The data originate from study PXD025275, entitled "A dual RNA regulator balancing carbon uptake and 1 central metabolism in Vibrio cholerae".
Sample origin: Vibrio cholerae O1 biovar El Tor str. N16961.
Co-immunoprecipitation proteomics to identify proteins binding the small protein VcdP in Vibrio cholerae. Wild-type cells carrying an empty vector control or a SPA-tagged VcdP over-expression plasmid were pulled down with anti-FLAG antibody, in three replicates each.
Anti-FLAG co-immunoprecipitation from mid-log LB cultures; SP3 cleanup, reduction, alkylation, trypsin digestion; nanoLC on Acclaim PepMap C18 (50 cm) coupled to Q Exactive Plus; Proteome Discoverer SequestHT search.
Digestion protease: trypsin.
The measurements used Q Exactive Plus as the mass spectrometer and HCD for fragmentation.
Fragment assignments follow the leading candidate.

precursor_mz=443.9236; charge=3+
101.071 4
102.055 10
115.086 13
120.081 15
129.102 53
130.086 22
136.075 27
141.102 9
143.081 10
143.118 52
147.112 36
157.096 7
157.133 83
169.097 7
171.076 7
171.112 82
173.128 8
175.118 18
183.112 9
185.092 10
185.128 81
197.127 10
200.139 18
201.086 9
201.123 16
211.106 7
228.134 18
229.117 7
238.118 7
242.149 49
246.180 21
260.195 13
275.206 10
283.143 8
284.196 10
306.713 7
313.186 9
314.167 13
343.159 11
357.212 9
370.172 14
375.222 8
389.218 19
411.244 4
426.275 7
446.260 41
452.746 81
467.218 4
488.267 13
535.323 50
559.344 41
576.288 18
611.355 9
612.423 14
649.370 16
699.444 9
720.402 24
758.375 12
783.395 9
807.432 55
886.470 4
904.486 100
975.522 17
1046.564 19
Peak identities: {"115.086": "int. AA-CO", "129.102": "y(1)-H2O", "130.086": "y(1)-NH3", "136.075": "imm. Y", "141.102": "int. AP-CO", "143.081": "int. AA", "143.118": "int. AV-CO", "147.112": "y(1)", "157.096": "int. PS-CO", "157.133": "a(2)", "169.097": "int. AP", "171.112": "int. AV", "185.092": "int. PS", "185.128": "b(2)", "242.149": "int. AVA", "275.206": "y(2)", "284.196": "b(3)", "313.186": "int. AVAA", "370.172": "int. PSAN", "389.218": "int. PYK", "452.746": "y(8)++", "488.267": "y(9)++", "535.323": "y(4)", "649.370": "y(5)", "720.402": "y(6)", "807.432": "y(7)", "886.470": "y(8)-H2O", "904.486": "y(8)", "975.522": "y(9)", "1046.564": "y(10)"}
ID: LAVAAPSANPYKK
Chance of being right: 99%
Modified residues: none
Precursor mass error: +2.8 ppm
Intensity explained: 70%
From protein: Threonylcarbamoyl-AMP synthase (VC_1079, Q9KT26)
Organism: Vibrio cholerae
Stretches of unproven order: L1-A2, P10-Y11